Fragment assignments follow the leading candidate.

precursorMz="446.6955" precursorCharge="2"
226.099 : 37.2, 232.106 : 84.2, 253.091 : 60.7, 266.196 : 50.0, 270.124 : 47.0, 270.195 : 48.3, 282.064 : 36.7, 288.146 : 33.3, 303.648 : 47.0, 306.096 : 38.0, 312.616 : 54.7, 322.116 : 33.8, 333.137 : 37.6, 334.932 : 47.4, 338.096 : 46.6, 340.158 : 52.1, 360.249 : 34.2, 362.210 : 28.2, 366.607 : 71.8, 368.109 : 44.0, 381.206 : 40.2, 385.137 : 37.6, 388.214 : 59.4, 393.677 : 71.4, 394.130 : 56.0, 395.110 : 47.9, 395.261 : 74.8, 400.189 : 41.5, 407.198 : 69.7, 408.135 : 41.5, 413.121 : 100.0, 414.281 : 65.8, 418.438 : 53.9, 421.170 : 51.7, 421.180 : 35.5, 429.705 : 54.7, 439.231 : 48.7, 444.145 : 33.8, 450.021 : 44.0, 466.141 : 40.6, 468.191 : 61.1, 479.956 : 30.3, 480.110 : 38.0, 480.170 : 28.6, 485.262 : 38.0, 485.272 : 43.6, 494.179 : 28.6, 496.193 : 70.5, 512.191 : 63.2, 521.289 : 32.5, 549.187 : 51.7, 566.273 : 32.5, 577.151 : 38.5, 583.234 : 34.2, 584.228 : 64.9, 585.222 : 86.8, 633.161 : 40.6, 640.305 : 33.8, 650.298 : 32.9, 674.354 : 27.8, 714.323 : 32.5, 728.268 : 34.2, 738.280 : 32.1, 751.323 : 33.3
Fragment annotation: none made
Candidate peptides: unknown
Measured neutral mass: 891.376 Da

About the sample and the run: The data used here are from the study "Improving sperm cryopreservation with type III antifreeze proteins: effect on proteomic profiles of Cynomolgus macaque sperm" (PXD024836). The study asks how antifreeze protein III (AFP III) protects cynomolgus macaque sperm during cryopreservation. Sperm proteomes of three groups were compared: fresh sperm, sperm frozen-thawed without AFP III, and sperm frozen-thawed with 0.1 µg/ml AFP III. Experimental condition: organism: Macaca fascicularis; material: sperm. For digestion, trypsin was used. Analysis was carried out on timsTOF Pro.